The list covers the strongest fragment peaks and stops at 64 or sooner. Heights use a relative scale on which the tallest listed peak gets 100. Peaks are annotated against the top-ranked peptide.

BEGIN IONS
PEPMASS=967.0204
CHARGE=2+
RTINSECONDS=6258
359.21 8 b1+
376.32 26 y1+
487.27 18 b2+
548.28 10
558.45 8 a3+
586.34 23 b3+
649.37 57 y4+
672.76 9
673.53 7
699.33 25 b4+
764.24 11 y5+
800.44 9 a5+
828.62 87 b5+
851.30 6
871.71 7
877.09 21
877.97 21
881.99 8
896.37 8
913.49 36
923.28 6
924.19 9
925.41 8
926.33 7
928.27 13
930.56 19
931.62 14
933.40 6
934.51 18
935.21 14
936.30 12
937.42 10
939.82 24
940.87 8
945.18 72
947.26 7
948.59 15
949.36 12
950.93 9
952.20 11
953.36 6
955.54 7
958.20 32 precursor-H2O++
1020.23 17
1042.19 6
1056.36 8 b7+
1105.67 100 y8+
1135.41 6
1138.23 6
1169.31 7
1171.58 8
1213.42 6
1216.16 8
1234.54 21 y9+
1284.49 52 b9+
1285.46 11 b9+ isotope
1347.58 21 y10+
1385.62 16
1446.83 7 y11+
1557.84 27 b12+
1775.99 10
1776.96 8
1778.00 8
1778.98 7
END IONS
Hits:
  (+229.16)-EQVLEPMLN(+0.98)GTDK(+229.16) [98%]
Mods: a TMT 6/10/11-plex tag on the N-terminus, deamidation on N9 and a TMT 6/10/11-plex tag on K13 | Formula: C78[13C]8H143N17[15N]2O28S | Error: -0.9 ppm | Intensity explained: 50% | Bond coverage: 9 of 12 | Protein: DNA topoisomerase 2-beta (TOP2B, Q02880) | Organism: Homo sapiens

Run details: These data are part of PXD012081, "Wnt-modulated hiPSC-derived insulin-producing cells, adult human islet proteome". This sample is of Homo sapiens origin. Conditions of this sample: run type: fraction series; material: hiPSC-derived pancreatic endocrine cells and adult pancreatic islets (mixed in TMT pool); extract: basic pH reversed-phase peptide fraction. Proteins were cut into peptides with trypsin. Mass spectrometer Orbitrap Fusion, fragmentation CID. Low-resolution MS/MS; allow 0.5 m/z on fragment masses.